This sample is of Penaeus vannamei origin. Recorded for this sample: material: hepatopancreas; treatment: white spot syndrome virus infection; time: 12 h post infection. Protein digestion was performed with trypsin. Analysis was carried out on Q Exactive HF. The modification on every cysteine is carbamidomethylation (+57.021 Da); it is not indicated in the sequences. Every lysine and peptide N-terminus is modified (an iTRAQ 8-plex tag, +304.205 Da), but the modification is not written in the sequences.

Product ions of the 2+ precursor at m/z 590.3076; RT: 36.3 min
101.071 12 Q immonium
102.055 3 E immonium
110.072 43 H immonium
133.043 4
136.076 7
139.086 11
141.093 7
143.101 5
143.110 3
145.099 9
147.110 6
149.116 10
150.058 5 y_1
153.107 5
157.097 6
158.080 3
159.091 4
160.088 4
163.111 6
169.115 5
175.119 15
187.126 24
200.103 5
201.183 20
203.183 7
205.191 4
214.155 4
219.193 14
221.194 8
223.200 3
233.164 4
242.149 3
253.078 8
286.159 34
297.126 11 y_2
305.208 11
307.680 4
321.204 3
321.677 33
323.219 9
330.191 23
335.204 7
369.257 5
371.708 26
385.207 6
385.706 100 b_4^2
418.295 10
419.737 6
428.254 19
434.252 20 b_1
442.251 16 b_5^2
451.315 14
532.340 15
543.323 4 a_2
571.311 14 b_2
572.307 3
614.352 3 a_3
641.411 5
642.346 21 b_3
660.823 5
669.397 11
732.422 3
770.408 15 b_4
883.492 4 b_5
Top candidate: EHAQIFM
How sure: firm, 98%
Other possibilities: nothing close
Mods: only the fixed ones
Chemical formula: C46[13C]7H82N13[15N]O14S
Calculated mass: 1178.6061 Da
Share of listed intensity explained: 37%
Bonds covered: 6 of 6
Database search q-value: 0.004
Observed mass: 1178.601 Da
Specificity: one end was not made by the enzyme